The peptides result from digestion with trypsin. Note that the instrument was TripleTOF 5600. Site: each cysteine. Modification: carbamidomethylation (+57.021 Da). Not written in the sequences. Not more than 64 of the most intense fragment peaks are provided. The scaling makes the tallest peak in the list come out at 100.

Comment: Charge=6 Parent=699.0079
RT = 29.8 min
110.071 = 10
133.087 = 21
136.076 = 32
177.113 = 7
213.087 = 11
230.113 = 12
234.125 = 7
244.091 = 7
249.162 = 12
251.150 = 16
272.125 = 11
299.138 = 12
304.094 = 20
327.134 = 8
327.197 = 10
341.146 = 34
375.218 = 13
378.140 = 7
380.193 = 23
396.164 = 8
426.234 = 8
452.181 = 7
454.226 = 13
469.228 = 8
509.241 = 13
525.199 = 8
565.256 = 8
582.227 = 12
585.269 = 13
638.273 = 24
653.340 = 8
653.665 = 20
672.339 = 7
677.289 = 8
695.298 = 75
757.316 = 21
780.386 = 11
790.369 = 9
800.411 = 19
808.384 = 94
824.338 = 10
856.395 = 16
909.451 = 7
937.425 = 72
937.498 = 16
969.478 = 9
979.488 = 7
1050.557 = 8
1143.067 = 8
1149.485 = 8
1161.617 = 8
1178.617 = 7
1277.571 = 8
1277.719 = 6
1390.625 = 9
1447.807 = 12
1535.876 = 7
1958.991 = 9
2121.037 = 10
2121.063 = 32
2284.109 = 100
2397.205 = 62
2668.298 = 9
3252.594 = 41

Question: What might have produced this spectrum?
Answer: IHEEEGIEPDQLMGDVLYYGDNHSAVVQLHGRPDVEK (prob. 99%)

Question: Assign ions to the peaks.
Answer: 110.071 (imm H); 136.076 (imm Y); 213.087 (int PD); 244.091 (int DQ); 251.150 (b_2); 272.125 (int GDV); 299.138 (int YY-CO); 304.094 (int MGD); 327.134 (int YY); 341.146 (int PDQ); 375.218 (y_3); 380.193 (b_3); 454.226 (int PDQL); 509.241 (b_4); 585.269 (int PDQLM); 638.273 (b_5); 653.340 (y_18 3+); 677.289 (b_6-H2O); 695.298 (b_6); 780.386 (a_7); 790.369 (b_7-H2O); 800.411 (y_7); 808.384 (b_7); 937.425 (b_8); 937.498 (y_8); 979.488 (y_18 2+); 1050.557 (y_9); 1149.485 (b_10); 1161.617 (y_10-NH3); 1178.617 (y_10); 1277.571 (b_11); 1277.719 (y_11); 1390.625 (b_12); 1447.807 (y_13); 2121.037 (y_19); 2284.109 (y_20); 2397.205 (y_21); 2668.298 (y_24); 3252.594 (y_29)

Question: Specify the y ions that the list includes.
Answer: y3, y7, y8, y9, y10, y11, y13, y18, y19, y20, y21, y24 and y29.

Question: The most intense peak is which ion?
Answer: That peak, m/z 2284.109, is y_20: the last 20 residues (YYGDNHSAVVQLHGRPDVEK), charge 1+.